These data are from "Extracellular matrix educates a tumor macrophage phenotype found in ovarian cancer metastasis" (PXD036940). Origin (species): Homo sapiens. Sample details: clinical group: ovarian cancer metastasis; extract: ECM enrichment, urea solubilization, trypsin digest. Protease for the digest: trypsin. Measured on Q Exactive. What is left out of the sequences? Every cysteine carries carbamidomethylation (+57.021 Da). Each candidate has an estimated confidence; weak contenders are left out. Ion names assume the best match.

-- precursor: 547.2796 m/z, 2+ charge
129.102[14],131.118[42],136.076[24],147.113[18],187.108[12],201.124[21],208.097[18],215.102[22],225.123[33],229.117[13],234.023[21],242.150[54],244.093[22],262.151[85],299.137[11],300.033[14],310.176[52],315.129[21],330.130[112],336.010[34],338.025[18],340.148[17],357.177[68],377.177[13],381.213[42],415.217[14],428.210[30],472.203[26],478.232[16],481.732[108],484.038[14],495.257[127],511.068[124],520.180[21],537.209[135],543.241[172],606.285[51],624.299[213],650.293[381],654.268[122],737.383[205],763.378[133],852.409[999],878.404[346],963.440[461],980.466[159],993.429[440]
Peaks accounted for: y1 (147.11) | y2 (310.18) | y3 (381.21) | y4 (495.26) | y5 (624.30) | y6 (737.38) | y7 (852.41) | y8 (980.47) | b2 (242.15) | b3 (357.18) | y1-H2O (129.10) | y4-NH3 (478.23) | y5-H2O (606.29) | y8-NH3 (963.44) | y8-H2O 2+ (481.73) | b2-NH3 (225.12) | b3-NH3 (340.15) | internal DI-CO (201.12) | internal DI (229.12) | internal QD (244.09) | internal ENA (315.13) | internal DIEN (472.20) | imm(Y) (136.08)
Best hit: LQDIENAYK
Chance of being right: 99%
Mods: none
Molecular formula: C48H76N12O17
Matched intensity: 54%
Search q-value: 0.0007
Organism: Homo sapiens
Cleavage: one end was not made by the enzyme
Order not shown by the fragments: none